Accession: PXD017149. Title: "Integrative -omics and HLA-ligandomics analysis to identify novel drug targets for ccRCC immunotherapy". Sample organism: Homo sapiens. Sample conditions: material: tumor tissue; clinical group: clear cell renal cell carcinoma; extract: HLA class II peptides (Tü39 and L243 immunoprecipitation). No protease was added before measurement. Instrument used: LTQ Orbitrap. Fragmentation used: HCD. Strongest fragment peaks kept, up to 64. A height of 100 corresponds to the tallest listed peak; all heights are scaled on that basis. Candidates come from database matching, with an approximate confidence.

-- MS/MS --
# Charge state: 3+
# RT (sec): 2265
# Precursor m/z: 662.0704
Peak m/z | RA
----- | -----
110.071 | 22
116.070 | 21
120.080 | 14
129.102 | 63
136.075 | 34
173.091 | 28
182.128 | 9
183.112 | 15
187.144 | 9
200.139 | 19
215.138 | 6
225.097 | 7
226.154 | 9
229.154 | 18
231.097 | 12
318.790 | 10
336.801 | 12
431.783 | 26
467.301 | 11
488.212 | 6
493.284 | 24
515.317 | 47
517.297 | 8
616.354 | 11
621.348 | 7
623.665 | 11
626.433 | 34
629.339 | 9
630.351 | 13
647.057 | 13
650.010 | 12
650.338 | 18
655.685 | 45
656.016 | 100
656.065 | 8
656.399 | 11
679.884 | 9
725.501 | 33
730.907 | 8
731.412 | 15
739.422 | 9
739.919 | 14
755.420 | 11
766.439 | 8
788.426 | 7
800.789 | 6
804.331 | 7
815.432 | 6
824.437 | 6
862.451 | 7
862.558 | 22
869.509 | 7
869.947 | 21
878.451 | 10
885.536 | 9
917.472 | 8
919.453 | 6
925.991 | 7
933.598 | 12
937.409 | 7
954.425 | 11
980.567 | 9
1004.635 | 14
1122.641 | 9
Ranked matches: {"LTPRWTPKAAHVLRKPI": "99%"}
Mods: none | Molecular formula: C93H154N28O20 | Calculated mass: 1983.1894 Da | Share of listed intensity explained: 30% | Bonds covered: 8 of 16 | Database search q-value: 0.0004 | Source protein: Protein FAM234A (FAM234A, Q9H0X4) | Species: Homo sapiens
Peaks accounted for: {"229.154": "y2", "626.433": "y5", "725.501": "y6", "862.558": "y7", "431.783": "y7++", "933.598": "y8", "467.301": "y8++", "1004.635": "y9", "885.536": "y15++", "215.138": "b2", "755.420": "b6", "980.567": "b8", "1122.641": "b10", "630.351": "b11++", "679.884": "b12++", "517.297": "b9-H2O++", "621.348": "b11-H2O++", "869.509": "b15-H2O++", "187.144": "a2", "656.065": "p-H2O+++", "656.399": "p-NH3+++", "110.071": "H immonium"}